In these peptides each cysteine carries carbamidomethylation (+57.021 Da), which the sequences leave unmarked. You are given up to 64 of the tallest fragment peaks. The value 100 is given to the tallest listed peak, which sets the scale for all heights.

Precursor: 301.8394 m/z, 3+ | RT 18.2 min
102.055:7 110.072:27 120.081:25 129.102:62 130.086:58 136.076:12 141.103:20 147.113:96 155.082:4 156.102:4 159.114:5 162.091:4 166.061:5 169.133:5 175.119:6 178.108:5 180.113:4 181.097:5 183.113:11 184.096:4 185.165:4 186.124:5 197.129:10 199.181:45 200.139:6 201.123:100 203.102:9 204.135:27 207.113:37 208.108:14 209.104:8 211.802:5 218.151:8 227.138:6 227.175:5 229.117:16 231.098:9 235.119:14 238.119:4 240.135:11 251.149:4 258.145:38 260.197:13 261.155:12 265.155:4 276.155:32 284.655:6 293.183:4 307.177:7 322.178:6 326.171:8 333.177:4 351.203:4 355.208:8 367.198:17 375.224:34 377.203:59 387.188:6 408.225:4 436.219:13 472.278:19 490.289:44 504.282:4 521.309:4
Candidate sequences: {"QPVE[Dehydrated]IHAK": "fair, 80%", "something unlisted": "speculative, 20%"}
Neutral mass: 902.496 Da
Marked peaks: y1+ = 147.113; y2+ = 218.151; y3+ = 355.208; y3++ = 178.108; b4+ = 436.219; y1-H2O+ = 129.102; y1-NH3+ = 130.086; y2-H2O+ = 200.139; y2-NH3+ = 201.123; b2-H2O+ = 208.108; b3-H2O+ = 307.177; a4+ = 408.225; imm. H = 110.072

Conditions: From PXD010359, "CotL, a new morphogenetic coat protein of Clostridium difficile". The specimen is from Clostridioides difficile 630. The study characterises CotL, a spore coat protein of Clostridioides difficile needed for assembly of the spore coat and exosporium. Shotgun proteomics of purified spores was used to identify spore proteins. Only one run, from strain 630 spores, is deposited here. Experimental condition: strain: 630; material: spores; extract: total spore proteins, urea 8 M. The proteins were cleaved with trypsin. Precursors were fragmented using HCD; instrument: Q Exactive HF.